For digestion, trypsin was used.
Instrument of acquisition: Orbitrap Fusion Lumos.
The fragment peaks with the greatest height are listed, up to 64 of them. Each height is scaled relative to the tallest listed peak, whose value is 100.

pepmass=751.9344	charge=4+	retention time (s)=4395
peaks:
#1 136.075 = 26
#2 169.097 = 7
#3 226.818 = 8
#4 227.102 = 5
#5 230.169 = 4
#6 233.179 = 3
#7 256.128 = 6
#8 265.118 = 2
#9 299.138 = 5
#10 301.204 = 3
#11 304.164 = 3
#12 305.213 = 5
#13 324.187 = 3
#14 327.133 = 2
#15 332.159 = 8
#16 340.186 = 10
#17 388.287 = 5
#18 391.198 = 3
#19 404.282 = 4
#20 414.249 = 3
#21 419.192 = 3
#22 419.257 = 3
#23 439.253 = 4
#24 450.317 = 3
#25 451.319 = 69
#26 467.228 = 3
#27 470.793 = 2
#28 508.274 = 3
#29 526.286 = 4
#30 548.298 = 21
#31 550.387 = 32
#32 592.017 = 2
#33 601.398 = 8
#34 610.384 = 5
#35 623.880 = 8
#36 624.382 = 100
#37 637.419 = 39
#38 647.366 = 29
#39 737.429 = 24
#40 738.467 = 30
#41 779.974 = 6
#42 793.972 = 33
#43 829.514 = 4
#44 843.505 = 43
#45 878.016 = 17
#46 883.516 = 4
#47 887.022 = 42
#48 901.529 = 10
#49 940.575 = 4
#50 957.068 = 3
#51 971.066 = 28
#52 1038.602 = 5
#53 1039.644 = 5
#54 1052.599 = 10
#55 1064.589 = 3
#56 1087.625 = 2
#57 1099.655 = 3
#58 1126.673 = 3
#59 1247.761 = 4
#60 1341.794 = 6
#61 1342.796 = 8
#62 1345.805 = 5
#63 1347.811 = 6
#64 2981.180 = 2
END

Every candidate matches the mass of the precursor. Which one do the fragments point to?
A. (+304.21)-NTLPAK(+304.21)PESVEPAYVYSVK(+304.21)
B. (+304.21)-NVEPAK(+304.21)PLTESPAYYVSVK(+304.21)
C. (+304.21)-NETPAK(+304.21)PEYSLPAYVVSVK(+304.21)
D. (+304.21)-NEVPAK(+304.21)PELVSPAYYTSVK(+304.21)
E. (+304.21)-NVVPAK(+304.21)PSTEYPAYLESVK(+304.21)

(+304.21)-NEVPAK(+304.21)PELVSPAYYTSVK(+304.21), labeled D. Number of matched b and y ions: 4 for A, 8 for B, 5 for C, 17 for D and 4 for E.

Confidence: 99%
Peak annotations:
mz,ion
451.32,y1
550.39,y2
637.42,y3
738.47,y4
901.53,y5
1064.59,y6
419.26,b1
548.30,b2
647.37,b3
1247.76,b6
624.38,b6^2+
737.43,b8^2+
793.97,b9^2+
843.51,b10^2+
887.02,b11^2+
971.07,b13^2+
1052.60,b14^2+
883.52,y5-H2O
878.02,b11-H2O^2+
169.10,internal PA
227.10,internal PE
256.13,internal SPA
265.12,internal YT
299.14,internal YY-CO
327.13,internal YY
332.16,internal PAY
340.19,internal PEL
419.19,internal SPAY
439.25,internal PELV
526.29,internal PELVS
601.40,internal PAK(+304.21)
940.58,internal PAK(+304.21)PEL
136.08,Y immonium
305.21,whole tag